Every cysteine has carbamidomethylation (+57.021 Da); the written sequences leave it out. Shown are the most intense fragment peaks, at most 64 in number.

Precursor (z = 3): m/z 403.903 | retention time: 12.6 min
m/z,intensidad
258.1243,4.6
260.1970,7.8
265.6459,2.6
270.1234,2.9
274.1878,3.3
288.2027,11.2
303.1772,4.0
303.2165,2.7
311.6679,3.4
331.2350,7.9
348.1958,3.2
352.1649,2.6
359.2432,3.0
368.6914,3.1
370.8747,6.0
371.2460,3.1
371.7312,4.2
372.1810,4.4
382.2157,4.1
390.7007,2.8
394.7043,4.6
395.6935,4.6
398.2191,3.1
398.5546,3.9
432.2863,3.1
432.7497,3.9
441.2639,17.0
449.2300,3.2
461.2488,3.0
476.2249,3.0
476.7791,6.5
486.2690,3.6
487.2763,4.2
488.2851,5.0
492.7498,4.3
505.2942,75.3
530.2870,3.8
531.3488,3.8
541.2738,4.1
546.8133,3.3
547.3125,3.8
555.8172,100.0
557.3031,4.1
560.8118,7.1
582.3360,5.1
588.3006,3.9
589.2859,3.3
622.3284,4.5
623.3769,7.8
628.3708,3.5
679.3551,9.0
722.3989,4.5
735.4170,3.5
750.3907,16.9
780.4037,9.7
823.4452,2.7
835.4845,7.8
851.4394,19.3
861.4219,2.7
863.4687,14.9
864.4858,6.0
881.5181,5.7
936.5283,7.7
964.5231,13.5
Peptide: VTGAPRPAEALK [99%]
Mods: none; Matched intensity: 48%; Cleavages seen: 7 of 11; Taxon: Myxococcus xanthus; Precursor neutral mass: 1208.687 Da
Identified fragments: 260.1970 (y2), 331.2350 (y3), 628.3708 (y6), 881.5181 (y8), 441.2639 (y8 2+), 476.7791 (y9 2+), 505.2942 (y10 2+), 555.8172 (y11 2+), 582.3360 (b6), 864.4858 (y8-NH3), 432.7497 (y8-NH3 2+), 546.8133 (y11-H2O 2+), 622.3284 (int PRPAEA), 547.3125 (y11-H2O 2+ 13C)

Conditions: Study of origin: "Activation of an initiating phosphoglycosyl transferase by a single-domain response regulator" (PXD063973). Sample: Myxococcus xanthus DK 1622. Sample conditions: strain: DK1622 background; material: cells. Proteolytic enzyme: trypsin. Peptides were fragmented with HCD and the spectra were recorded on Orbitrap Exploris 480.